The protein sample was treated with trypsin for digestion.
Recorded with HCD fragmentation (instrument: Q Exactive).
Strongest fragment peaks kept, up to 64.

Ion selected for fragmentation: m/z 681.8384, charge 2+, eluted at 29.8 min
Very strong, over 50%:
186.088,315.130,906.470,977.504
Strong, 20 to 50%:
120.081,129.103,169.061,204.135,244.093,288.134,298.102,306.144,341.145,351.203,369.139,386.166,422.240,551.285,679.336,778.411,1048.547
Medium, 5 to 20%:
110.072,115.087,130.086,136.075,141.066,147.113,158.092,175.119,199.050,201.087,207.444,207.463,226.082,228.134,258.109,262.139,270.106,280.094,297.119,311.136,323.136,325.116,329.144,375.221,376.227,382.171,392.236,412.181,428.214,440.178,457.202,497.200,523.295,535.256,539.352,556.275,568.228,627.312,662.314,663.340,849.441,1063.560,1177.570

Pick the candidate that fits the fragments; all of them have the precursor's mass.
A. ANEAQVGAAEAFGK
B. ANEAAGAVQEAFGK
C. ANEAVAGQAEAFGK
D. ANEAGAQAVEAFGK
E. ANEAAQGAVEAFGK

Choice B (ANEAAGAVQEAFGK).

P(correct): 99%
Identified fragments: 120.081 is F immonium; 129.103 is y1-H2O; 130.086 is y1-NH3; 147.113 is y1; 158.092 is a2; 169.061 is b2-NH3; 186.088 is b2; 201.087 is EA internal; 204.135 is y2; 226.082 is NE-H2O internal; 228.134 is VQ internal; 244.093 is NE internal; 258.109 is QE internal; 297.119 is b3-H2O; 298.102 is b3-NH3; 311.136 is QEA-H2O internal; 315.130 is b3; 329.144 is QEA internal; 351.203 is y3; 369.139 is b4-NH3; 386.166 is b4; 422.240 is y4; 428.214 is AVQE internal; 440.178 is b5-NH3; 457.202 is b5; 497.200 is b6-NH3; 551.285 is y5; 568.228 is b7-NH3; 662.314 is y6-NH3; 679.336 is y6; 778.411 is y7; 849.441 is y8; 906.470 is y9; 977.504 is y10; 1048.547 is y11; 1177.570 is y12